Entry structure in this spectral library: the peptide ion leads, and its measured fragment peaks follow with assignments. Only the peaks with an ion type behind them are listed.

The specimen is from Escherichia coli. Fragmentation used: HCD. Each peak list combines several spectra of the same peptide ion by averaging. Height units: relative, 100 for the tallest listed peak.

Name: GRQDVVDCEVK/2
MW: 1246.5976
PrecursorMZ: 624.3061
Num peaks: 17
102.056 14 immonium E
129.103 49 y1-H2O
130.087 37 y1-NH3
147.113 65 y1
197.103 7 b2-NH3
246.182 45 y2
457.217 18 b4
478.235 11 y4
556.286 13 b5
615.304 7 precursor-H2O++
655.353 14 b6
770.381 47 b7
873.391 25 b8
974.438 31 a9
1002.432 100 b9
1073.507 21 a10
1101.502 16 b10
Chance of being right: 0.99

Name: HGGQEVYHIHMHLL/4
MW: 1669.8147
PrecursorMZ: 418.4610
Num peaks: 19
132.102 10 y1
136.076 100 immonium Y
195.087 46 b2
234.098 22 b3-H2O
245.185 11 y2
252.109 34 b3
301.129 38 int YH
352.172 11 a4
363.141 8 b4-NH3
380.167 44 b4
382.244 17 y3
400.197 9 int VYH
450.747 12 y7++
481.214 8 a5
492.182 22 b5-NH3
509.210 39 b5
532.278 11 y8++
650.344 16 y5
763.428 12 y6
Chance of being right: 0.99

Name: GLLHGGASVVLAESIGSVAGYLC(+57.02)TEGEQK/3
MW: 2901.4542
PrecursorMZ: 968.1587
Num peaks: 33
101.071 15 immonium Q
110.072 33 immonium H
129.102 41 y1-H2O
130.086 17 y1-NH3
136.076 59 immonium Y
147.113 33 y1
185.129 20 int LA
201.087 27 int AE
201.124 21 int SI
228.134 23 int VAG
275.171 18 y2
446.256 26 b10++
461.236 48 y4
502.799 34 b11++
538.319 29 b12++
590.278 18 y5
637.350 25 b14-H2O++
691.326 28 y6
693.365 20 b8
774.426 26 b9-H2O
792.437 46 b9
851.355 41 y7
891.506 100 b10
964.441 35 y8
1004.591 50 b11
1075.629 22 b12
1127.504 18 y9
1184.523 60 y10
1204.668 17 b13
1255.562 57 y11
1273.692 27 b14-H2O
1291.694 16 b14
1498.688 18 y14
Chance of being right: 0.99

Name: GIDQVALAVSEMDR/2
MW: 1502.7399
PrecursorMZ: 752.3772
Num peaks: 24
104.053 9 immonium M
143.118 41 a2
175.119 38 y1
200.139 6 int QV-CO
228.134 7 int QV
244.093 43 int DQ
286.140 16 b3
299.172 6 int QVA
343.161 10 int DQV
357.177 6 int IDQ
397.171 5 b4-NH3
414.198 14 b4
421.186 9 y3
485.276 5 a5
513.266 6 b5
550.228 6 y4
584.304 6 b6
637.259 28 y5
736.328 31 y6
807.366 54 y7
920.451 44 y8
991.488 100 y9
1090.556 26 y10
1333.641 7 y12
Chance of being right: 0.99